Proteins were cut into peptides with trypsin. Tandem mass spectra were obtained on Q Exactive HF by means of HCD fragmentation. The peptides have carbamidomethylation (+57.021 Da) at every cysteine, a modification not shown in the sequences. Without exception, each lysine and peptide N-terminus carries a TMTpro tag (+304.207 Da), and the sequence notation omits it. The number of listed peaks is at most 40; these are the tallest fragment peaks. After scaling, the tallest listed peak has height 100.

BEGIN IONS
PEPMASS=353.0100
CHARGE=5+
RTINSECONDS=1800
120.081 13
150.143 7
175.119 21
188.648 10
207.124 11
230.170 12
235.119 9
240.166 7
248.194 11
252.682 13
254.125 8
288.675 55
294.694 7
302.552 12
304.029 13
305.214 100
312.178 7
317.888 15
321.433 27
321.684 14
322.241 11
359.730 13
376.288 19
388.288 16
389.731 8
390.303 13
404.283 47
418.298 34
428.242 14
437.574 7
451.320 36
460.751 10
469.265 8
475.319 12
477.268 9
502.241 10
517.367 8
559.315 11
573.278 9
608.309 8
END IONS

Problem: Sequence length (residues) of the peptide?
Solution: A total of 9 residues.

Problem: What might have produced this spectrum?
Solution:
1. RDVMNRPHK - 99%

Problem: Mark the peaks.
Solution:
288.675,b2^2
294.694,y2^2
305.214,whole tag
437.574,b8^3
451.320,y1
460.751,b5^2
559.315,b2-NH3

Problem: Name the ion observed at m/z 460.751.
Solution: m/z 460.751 is assigned as b5^2, that is, the first 5 residues (RDVMN), charge 2+.

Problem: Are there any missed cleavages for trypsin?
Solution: 1: after R1.